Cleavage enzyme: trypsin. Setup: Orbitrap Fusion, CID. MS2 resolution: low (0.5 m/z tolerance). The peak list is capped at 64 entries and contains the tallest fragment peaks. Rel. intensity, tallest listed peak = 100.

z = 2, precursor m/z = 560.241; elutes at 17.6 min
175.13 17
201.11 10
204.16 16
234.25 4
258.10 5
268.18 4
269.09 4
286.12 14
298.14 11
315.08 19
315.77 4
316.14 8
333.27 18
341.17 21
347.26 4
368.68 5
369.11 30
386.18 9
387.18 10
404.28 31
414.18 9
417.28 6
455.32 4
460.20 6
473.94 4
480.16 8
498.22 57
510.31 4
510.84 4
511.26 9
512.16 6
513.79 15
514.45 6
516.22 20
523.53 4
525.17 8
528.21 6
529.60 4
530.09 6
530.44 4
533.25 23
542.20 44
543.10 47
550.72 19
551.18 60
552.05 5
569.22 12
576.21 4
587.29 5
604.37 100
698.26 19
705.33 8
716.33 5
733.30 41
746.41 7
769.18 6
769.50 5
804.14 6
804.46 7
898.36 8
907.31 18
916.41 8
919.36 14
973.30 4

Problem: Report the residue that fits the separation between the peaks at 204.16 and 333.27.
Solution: Gap: 129.11 | Match: glutamate (E) | Residue mass: 129.04

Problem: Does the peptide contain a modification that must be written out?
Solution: No, none.

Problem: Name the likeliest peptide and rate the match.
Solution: EADAEAEAEGK
Match probability: 99%

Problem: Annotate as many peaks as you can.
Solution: 201.11: b2, 204.16: y2, 298.14: b3-H2O, 333.27: y3, 369.11: b4-H2O, 386.18: y4-H2O, 387.18: b4, 404.28: y4, 460.20: y9^2, 498.22: b5-H2O, 516.22: b5, 533.25: y5, 551.18: precursor-H2O^2, 569.22: b6-H2O, 604.37: y6, 698.26: b7-H2O, 733.30: y7, 804.46: y8, 898.36: b9-H2O, 916.41: b9, 919.36: y9

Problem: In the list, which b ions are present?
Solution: b2, b4, b5 and b9.

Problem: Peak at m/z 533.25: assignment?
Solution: The peak at m/z 533.25 is y5: the last 5 residues (EAEGK), charge 1+.

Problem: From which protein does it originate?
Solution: CSD domain-containing protein (AB1Y20_000256, A0AB34K7L4), residues 96 to 106.

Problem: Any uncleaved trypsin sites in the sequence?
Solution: No site was missed.